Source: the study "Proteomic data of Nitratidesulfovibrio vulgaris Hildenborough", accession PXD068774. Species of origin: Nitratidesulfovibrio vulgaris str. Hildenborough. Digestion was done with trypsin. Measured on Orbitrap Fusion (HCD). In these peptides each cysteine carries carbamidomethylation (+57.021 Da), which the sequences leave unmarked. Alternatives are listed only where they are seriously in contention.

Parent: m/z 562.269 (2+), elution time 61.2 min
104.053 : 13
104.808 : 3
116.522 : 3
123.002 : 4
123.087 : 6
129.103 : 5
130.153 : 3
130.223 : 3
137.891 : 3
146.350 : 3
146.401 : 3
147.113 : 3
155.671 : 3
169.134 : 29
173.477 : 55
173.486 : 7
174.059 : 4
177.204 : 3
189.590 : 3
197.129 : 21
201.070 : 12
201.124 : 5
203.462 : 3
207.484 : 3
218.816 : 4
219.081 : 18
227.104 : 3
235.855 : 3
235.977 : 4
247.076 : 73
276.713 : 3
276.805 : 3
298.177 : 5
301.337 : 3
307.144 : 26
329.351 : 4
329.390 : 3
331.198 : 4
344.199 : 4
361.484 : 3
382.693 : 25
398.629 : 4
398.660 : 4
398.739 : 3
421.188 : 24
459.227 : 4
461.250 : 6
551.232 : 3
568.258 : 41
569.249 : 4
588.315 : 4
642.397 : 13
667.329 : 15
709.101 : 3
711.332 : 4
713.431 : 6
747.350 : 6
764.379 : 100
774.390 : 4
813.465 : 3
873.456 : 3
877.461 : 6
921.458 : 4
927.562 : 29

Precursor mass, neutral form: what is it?
It comes to 1122.523 Da, via (m/z − 1.00728) × 2.

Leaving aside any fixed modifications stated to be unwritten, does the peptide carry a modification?
The answer is no.

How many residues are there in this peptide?
It has 9 residues.

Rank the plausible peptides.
{"MDIPVFNCK": 0.99}

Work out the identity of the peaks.
imm. M 104.053
y1-H2O 129.103
y1 147.113
internal PV-CO 169.134
internal PV 197.129
a2 219.081
b2 247.076
y2 307.144
internal PVF 344.199
y6 2+ 382.693
y3 421.188
y4-NH3 551.232
y4 568.258
y5 667.329
y6-NH3 747.350
y6 764.379
y7 877.461

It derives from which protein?
Glutamine synthetase, type I (glnA, Q725N2), residues 1 to 9.

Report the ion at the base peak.
The identity of the m/z 764.379 peak is y6: the last 6 residues (PVFNCK), charge 1+.

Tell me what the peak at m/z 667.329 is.
m/z 667.329 is labelled y5, which refers to the last 5 residues (VFNCK), charge 1+.